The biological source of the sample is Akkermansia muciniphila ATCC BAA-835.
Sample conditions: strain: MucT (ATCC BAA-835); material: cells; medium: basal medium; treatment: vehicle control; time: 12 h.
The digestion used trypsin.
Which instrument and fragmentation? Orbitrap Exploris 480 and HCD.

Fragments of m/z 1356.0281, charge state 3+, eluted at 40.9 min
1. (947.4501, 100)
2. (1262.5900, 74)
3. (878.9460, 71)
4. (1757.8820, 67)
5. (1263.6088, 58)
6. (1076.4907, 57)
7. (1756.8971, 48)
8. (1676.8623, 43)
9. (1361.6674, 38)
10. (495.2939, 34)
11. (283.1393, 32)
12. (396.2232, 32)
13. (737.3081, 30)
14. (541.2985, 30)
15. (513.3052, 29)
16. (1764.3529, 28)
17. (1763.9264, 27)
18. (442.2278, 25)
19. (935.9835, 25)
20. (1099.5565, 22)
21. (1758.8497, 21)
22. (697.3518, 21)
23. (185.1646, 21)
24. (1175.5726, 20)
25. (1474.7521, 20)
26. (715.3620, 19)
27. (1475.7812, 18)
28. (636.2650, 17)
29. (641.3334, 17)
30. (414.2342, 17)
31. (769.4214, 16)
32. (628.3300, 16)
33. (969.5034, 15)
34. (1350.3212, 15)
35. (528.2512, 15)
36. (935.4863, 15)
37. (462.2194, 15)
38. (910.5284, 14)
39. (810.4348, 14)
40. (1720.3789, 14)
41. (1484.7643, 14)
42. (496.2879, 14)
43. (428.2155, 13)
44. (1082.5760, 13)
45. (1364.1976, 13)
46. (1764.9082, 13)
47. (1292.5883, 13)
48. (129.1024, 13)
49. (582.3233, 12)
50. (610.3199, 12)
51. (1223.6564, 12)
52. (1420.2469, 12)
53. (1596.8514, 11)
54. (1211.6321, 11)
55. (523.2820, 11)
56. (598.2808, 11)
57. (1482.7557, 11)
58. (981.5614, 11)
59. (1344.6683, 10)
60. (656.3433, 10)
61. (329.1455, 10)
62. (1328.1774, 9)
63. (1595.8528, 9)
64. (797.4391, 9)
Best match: VLGDGVSSPSSIELAEKPAMEVLPGQLVSVEPITC[Propionamide]GEEK
Assignment confidence: uncertain, 40%
What each peak is:
- y4, 462.2194
- y5, 636.2650
- y6, 737.3081
- y8, 947.4501
- y9, 1076.4907
- y10, 1175.5726
- y11, 1262.5900
- y12, 1361.6674
- y13, 1474.7521
- y16, 1756.8971
- y16++, 878.9460
- y17++, 935.4863
- b5, 442.2278
- b6, 541.2985
- b7, 628.3300
- b8, 715.3620
- b12, 1099.5565
- y1-H2O, 129.1024
- b6-H2O, 523.2820
- b7-H2O, 610.3199
- b8-H2O, 697.3518
- a2, 185.1646
- a5, 414.2342
- a6, 513.3052
- internal PGQ, 283.1393
- internal GDGV, 329.1455
- internal LPGQ, 396.2232
- internal PGQLV, 495.2939
- internal PAMEV, 528.2512
- internal PGQLVS, 582.3233
- internal PAMEVL, 641.3334
- y17++ isotope, 935.9835